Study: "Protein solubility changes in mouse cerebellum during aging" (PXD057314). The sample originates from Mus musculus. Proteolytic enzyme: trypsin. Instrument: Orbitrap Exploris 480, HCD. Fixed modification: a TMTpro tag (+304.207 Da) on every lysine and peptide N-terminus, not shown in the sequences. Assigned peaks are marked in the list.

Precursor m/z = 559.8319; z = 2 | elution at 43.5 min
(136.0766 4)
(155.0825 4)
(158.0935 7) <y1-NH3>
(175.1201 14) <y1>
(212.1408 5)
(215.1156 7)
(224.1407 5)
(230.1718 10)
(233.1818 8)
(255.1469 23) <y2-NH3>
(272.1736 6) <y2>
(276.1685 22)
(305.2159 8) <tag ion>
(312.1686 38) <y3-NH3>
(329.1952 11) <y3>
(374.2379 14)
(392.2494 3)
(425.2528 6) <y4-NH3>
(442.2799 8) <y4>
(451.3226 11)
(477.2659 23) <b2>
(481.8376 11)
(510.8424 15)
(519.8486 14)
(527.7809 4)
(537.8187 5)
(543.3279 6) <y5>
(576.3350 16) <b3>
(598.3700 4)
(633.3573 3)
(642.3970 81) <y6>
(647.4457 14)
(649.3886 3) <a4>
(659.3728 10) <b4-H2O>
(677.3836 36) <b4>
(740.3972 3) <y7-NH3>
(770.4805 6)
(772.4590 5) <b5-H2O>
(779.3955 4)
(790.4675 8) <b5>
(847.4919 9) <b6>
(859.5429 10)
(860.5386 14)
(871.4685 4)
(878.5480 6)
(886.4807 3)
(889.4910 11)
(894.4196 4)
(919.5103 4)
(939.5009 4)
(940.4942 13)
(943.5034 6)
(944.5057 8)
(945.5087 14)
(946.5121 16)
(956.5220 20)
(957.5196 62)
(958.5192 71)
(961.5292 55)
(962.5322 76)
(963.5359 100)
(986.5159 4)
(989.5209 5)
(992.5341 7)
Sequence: GDVTIGPR - 0.99
PTMs: only the fixed ones
Formula: C42[13C]7H84N12[15N]2O15
Mass error: +6.8 ppm
Share of listed intensity explained: 32%
Backbone bonds with an ion: 6 of 7
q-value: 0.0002
From protein: Dynactin subunit 6 (Dctn6, Q9WUB4)
Residues: 25-32
Measured neutral mass: 1117.649 Da